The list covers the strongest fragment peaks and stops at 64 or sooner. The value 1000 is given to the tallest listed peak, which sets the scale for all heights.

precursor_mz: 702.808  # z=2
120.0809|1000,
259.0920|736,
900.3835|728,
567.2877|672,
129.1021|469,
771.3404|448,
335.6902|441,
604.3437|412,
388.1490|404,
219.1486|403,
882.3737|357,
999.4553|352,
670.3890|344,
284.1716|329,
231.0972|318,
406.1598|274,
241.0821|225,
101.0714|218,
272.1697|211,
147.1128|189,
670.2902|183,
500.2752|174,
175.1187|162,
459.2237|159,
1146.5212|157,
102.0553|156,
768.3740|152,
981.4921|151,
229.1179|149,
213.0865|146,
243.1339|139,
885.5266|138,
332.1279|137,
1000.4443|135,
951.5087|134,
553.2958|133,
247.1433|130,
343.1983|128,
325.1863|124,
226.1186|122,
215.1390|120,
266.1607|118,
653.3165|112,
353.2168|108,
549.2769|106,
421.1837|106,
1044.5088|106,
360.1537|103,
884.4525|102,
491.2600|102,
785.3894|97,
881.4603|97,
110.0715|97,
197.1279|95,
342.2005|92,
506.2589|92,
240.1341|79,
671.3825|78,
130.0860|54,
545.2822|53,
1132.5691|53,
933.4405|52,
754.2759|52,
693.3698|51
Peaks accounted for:
m/z 147.1128: y1
m/z 284.1716: y2
m/z 567.2877: y5
m/z 670.2902: y6
m/z 771.3404: y7
m/z 900.3835: y8
m/z 999.4553: y9
m/z 1146.5212: y10
m/z 259.0920: b2
m/z 406.1598: b3
m/z 129.1021: y1-H2O
m/z 130.0860: y1-NH3
m/z 266.1607: y2-H2O
m/z 549.2769: y5-H2O
m/z 882.3737: y8-H2O
m/z 241.0821: b2-H2O
m/z 388.1490: b3-H2O
m/z 102.0553: a1
m/z 231.0972: a2
m/z 219.1486: internal-FV-CO
m/z 229.1179: internal-VE
m/z 247.1433: internal-FV
m/z 421.1837: internal-PGEH
m/z 110.0715: H immonium
m/z 120.0809: F immonium
Match: EEFVETCPGEHK (confidence 99%)
Molecular formula: C60H89N15O22S
Calculated mass: 1403.6027 Da
Share of listed intensity explained: 60%
Measured neutral mass: 1403.601 Da

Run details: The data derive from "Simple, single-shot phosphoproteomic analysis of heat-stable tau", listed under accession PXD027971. Species in the dataset: Macaca mulatta and Rattus norvegicus. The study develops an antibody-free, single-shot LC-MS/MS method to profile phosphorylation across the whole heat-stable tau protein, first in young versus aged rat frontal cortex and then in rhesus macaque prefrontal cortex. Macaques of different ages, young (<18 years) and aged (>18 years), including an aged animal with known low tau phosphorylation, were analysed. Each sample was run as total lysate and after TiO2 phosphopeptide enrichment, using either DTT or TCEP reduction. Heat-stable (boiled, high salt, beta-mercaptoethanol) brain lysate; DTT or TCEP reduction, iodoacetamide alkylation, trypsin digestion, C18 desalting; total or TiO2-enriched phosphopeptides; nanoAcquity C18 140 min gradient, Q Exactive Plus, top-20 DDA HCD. The sample: material: dorsolateral prefrontal cortex; time: 25.3 years of age; age group: aged; extract: heat-stable fraction, total lysate (unenriched). Digested with trypsin.